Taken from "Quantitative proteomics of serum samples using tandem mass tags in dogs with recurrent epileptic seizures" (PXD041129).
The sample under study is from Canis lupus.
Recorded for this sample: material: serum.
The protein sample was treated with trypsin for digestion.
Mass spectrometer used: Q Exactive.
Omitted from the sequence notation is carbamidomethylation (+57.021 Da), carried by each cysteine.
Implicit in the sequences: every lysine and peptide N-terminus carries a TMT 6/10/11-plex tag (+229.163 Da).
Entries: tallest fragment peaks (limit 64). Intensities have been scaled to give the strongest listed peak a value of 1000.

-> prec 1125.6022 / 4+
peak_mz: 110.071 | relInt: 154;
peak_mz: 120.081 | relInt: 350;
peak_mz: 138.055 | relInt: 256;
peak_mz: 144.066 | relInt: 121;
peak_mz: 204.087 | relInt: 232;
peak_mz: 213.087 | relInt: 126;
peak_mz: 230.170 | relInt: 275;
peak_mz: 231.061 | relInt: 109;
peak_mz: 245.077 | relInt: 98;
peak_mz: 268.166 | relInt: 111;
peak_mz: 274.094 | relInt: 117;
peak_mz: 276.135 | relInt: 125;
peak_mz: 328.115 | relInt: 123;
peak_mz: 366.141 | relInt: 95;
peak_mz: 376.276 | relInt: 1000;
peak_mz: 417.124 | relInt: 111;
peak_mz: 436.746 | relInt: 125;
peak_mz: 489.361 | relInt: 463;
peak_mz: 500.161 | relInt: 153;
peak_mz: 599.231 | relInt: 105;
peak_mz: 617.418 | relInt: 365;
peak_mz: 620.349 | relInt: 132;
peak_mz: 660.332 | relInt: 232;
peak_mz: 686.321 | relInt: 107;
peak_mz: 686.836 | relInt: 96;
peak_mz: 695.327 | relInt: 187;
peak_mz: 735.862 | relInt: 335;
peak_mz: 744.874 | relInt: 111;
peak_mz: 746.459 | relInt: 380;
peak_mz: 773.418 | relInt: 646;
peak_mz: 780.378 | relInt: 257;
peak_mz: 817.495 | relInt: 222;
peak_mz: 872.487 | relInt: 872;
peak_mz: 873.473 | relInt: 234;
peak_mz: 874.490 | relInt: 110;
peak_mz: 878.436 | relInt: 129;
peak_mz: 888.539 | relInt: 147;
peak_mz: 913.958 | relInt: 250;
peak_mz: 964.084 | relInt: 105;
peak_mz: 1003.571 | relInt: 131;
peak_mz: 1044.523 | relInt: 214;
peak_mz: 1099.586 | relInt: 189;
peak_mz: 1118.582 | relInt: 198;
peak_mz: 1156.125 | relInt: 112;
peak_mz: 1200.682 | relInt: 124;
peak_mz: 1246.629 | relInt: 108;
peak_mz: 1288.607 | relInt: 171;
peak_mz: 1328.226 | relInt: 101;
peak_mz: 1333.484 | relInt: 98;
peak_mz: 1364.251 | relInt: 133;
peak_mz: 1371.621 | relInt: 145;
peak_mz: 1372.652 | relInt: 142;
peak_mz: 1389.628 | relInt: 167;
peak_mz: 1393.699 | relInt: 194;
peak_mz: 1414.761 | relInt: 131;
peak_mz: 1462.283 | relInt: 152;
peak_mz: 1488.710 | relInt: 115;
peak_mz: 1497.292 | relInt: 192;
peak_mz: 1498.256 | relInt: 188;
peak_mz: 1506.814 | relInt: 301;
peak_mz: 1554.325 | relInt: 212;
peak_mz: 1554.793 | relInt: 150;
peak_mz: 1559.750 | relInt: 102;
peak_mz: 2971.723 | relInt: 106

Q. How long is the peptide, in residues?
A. 39 residues in total.

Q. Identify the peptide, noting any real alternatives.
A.
1. GMQGGLVGDDETVALTAFVVIALQHGLAIFQDDAAEQLK, probability 99%

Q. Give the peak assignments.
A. y1 at 376.276, b7 at 872.487, b6 at 773.418, y2 at 489.361, y4 at 746.459, y3 at 617.418, immonium F at 120.081, y11 at 1506.814, intact tag at 230.170, b5 at 660.332, y5 at 817.495, b9 at 1044.523, y8 at 1118.582, y10 at 1393.699, b28²⁺ at 1497.292, b11 at 1288.607, b12 at 1389.628, immonium H at 110.071, y25-NH3²⁺ at 1462.283, y6 at 888.539, b12-H2O at 1371.621, b12-NH3 at 1372.652, y7 at 1003.571, FQ internal at 276.135, b13 at 1488.710, GDDE internal at 417.124, y14²⁺ at 874.490, DD internal at 231.061, y9 at 1246.629, b14 at 1559.750, y22²⁺ at 1328.226, DE internal at 245.077

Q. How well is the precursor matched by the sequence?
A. The theoretical value, m/z 1125.6029, yields a relative error of -0.6 ppm.

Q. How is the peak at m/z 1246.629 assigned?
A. Ion y9 is the peak at m/z 1246.629: the last 9 residues (QDDAAEQLK), charge 1+.